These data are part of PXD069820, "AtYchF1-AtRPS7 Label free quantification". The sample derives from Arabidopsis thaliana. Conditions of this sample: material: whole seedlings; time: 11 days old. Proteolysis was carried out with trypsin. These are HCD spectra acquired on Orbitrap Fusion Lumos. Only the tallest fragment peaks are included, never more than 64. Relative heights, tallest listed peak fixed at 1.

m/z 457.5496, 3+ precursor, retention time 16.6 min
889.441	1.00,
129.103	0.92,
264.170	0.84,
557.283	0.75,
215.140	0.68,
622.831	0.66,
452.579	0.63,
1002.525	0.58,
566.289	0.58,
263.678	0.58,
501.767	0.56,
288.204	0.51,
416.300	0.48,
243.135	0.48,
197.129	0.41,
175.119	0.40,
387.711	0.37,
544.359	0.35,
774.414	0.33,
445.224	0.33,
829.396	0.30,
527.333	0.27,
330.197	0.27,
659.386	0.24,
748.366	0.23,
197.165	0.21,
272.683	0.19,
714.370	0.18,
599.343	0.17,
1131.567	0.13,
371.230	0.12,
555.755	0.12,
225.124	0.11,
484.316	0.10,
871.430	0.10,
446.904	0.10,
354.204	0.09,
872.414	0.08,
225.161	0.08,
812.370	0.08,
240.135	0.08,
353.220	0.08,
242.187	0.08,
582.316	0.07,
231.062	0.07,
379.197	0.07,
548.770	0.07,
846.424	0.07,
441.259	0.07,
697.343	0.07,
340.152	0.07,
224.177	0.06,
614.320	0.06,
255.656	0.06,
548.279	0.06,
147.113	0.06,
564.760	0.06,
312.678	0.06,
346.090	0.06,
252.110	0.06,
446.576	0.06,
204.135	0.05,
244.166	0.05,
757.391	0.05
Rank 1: ELENHPDFNAGK 90%
Mods: none; Theoretical neutral mass: 1369.6262 Da; Precursor error: +0.5 ppm; Share of listed intensity explained: 17%; Bond coverage: 4 of 11; Measured neutral mass: 1369.627 Da
Ions assigned:
889.441	1.00 (?),
129.103	0.92 (y1-18),
264.170	0.84 (?),
557.283	0.75 (?),
215.140	0.68 (a2),
622.831	0.66 (?),
452.579	0.63 (?),
1002.525	0.58 (?),
566.289	0.58 (?),
263.678	0.58 (?),
501.767	0.56 (?),
288.204	0.51 (?),
416.300	0.48 (?),
243.135	0.48 (b2),
197.129	0.41 (?),
175.119	0.40 (?),
387.711	0.37 (?),
544.359	0.35 (?),
774.414	0.33 (?),
445.224	0.33 (?),
829.396	0.30 (?),
527.333	0.27 (?),
330.197	0.27 (?),
659.386	0.24 (?),
748.366	0.23 (y7),
197.165	0.21 (?),
272.683	0.19 (?),
714.370	0.18 (?),
599.343	0.17 (?),
1131.567	0.13 (?),
371.230	0.12 (?),
555.755	0.12 (y10-18^2),
225.124	0.11 (b2-18),
484.316	0.10 (?),
871.430	0.10 (?),
446.904	0.10 (?),
354.204	0.09 (?),
872.414	0.08 (?),
225.161	0.08 (?),
812.370	0.08 (?),
240.135	0.08 (?),
353.220	0.08 (?),
242.187	0.08 (?),
582.316	0.07 (?),
231.062	0.07 (?),
379.197	0.07 (?),
548.770	0.07 (?),
846.424	0.07 (?),
441.259	0.07 (?),
697.343	0.07 (?),
340.152	0.07 (?),
224.177	0.06 (?),
614.320	0.06 (?),
255.656	0.06 (?),
548.279	0.06 (?),
147.113	0.06 (y1),
564.760	0.06 (y10^2),
312.678	0.06 (?),
346.090	0.06 (?),
252.110	0.06 (?),
446.576	0.06 (?),
204.135	0.05 (y2),
244.166	0.05 (?),
757.391	0.05 (?)
Further peaks fit a co-eluting peptide: KLEIDDDQKLR [z=3] - y1 175.119, b2 242.187, y2 288.204, b3 371.230, y3 416.300, b4 484.316, y4 544.359, b5 599.343, y5 659.386, b6 714.370, y6 774.414, b7 829.396, y7 889.441, y8 1002.525, y9 1131.567